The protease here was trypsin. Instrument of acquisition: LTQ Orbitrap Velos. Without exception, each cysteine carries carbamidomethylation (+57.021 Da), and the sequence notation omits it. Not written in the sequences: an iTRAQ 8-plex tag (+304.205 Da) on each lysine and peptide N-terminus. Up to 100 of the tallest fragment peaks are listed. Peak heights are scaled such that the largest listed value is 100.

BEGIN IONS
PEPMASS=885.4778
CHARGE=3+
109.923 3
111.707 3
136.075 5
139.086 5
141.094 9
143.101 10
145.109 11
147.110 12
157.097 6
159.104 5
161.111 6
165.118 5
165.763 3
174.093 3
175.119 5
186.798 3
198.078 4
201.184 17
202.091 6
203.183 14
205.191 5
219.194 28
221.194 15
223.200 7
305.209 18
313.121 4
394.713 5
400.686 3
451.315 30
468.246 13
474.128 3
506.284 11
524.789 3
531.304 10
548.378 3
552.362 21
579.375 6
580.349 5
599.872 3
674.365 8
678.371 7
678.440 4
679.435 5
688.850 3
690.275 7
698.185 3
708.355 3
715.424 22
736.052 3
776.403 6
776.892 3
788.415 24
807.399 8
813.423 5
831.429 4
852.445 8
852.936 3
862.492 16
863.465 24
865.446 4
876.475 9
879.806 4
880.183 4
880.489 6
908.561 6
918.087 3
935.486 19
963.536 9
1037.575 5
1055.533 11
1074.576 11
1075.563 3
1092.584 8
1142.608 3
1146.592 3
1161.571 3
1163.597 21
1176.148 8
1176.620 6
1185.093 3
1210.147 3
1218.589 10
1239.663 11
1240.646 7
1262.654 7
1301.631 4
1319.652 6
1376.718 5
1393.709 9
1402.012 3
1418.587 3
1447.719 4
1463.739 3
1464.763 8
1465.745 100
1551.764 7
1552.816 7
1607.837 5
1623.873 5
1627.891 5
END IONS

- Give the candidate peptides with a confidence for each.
  GGSPANFLDVGGGANETQVQK [very likely]

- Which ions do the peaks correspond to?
  305.209 -> cleaved tag; 451.315 -> y1; 506.284 -> b3; 579.375 -> y2; 674.365 -> b5; 678.440 -> y3; 788.415 -> b6; 879.806 -> p-NH3^3; 935.486 -> b7; 1146.592 -> b9-NH3; 1163.597 -> b9; 1262.654 -> b10; 1376.718 -> b12